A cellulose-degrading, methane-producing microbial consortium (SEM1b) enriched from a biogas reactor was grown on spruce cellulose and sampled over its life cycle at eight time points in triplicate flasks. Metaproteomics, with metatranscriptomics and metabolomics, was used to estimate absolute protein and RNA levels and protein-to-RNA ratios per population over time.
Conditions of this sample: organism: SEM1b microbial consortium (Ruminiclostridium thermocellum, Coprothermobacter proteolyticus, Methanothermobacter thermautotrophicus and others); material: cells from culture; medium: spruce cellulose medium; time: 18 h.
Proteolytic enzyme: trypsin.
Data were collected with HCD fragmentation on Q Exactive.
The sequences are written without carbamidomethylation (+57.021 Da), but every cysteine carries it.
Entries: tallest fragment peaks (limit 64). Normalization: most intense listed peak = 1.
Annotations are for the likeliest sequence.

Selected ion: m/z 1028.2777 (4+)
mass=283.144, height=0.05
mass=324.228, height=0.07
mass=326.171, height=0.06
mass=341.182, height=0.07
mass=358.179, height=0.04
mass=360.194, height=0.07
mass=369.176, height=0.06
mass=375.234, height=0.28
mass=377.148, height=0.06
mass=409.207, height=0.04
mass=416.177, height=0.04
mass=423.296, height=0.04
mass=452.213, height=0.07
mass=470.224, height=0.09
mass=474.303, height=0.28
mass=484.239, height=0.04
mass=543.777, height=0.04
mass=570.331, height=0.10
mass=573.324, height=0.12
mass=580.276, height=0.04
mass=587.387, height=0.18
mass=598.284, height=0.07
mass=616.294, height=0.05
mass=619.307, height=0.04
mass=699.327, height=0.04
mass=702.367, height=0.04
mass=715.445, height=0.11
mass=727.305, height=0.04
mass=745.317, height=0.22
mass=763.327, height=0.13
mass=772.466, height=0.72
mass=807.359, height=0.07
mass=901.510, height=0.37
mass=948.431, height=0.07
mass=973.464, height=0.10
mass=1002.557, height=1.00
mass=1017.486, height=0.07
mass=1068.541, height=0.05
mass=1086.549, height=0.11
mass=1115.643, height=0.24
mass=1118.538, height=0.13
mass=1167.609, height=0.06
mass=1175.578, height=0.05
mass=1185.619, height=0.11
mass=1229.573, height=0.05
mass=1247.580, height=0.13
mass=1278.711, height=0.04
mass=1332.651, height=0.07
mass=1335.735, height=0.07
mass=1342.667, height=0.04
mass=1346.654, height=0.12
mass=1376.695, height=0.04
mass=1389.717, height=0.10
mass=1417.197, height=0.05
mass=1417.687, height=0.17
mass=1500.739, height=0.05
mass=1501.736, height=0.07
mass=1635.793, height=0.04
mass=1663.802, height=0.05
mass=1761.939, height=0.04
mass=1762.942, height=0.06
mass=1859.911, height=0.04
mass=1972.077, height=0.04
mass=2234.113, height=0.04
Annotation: 375.23: y3 +LSR | 474.30: y4 +V | 587.39: y5 +I | 715.45: y6 +Q | 772.47: y7 +G | 901.51: y8 +E | 1002.56: y9 +T | 1115.64: y10 +I | 1278.71: y11 +Y | 1335.74: y12 +G | 1761.94: y16 | 1972.08: y18 +PI | 1389.72: y25²⁺ | 616.29: b6 | 763.33: b7 +M[+15.9949] | 973.46: b9 +PI | 1086.55: b10 +L | 1185.62: b11 +V | 1332.65: b12 +M[+15.9949] | 1118.54: b20²⁺ | 369.18: b4-H2O | 470.22: b5-H2O | 598.28: b6-H2O | 699.33: b7-CH4SO | 745.32: b7-H2O | 1068.54: b10-H2O | 1167.61: b11-H2O | 1859.91: b34-NH3²⁺ | 324.23: internal PIL | 326.17: internal IPD | 358.18: internal M[+15.9949]PI | 360.19: internal LVM[+15.9949] | 377.15: internal TQM[+15.9949] | 416.18: internal TEGQ | 423.30: internal PILV | 484.24: internal PDLTG | 570.33: internal PILVM[+15.9949] | 1762.94: y16+i
Likeliest peptide: EGSITQM[+15.9949]PILVM[+15.9949]PQDDITHPIPDLTGYITEGQIVLSR [0.99]
Monoisotopic mass: 4109.0701 Da | Precursor error: +2.8 ppm | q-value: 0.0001 | Protein match: A-type ATP synthase subunit B (atpB, O27035) | Observed mass: 4109.082 Da
Probably co-isolated: FYSELAVEGLMDEPSLEK [z=2] - 573.32: y5 | 702.37: y6 | 948.43: y8 | 1247.58: y11 | 1346.65: y12 | 1417.69: y13